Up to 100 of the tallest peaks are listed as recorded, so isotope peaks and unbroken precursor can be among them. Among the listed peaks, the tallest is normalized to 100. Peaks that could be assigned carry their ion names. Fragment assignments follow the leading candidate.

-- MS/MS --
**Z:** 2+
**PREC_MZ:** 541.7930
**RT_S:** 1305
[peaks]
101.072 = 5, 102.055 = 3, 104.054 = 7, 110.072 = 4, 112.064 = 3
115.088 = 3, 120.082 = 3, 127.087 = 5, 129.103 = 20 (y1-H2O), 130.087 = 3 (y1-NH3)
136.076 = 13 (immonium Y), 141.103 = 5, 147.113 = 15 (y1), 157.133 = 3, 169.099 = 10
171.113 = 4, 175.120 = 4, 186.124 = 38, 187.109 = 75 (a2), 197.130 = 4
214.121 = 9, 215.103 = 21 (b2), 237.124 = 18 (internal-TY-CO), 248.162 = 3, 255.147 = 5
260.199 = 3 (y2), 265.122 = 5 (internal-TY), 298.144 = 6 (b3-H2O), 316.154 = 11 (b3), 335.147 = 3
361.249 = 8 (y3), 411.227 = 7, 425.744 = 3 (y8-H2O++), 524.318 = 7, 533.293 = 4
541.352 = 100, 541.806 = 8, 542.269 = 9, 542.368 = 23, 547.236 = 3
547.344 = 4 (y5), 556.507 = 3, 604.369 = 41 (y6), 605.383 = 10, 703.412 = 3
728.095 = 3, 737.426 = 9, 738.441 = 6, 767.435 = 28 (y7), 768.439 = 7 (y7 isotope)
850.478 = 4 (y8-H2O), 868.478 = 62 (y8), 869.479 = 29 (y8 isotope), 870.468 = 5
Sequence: DVTYGSVTLK, confident
Mods: none
Chemical formula: C48H79N11O17
Theoretical neutral mass: 1081.5655 Da
Cleavages seen: 7 of 9
Protein match: Uncharacterized protein (DEACI_2526, A0A8S0XC10)
Location: 62-71
Organism: Acididesulfobacillus acetoxydans
Precursor neutral mass: 1081.571 Da

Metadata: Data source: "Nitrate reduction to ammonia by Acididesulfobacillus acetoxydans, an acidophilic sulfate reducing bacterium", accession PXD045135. Sample organism: Acididesulfobacillus acetoxydans. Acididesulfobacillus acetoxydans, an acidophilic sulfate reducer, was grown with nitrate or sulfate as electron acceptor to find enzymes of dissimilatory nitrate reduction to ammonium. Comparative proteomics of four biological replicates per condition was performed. Conditions of this sample: strain: DSM 29876; material: cells; medium: anoxic basal medium with glycerol and yeast extract; time: mid-exponential phase; treatment: sulfate as electron acceptor (20 mM sulfate). Digestion enzyme: trypsin. Instrument: Orbitrap Exploris 480, HCD.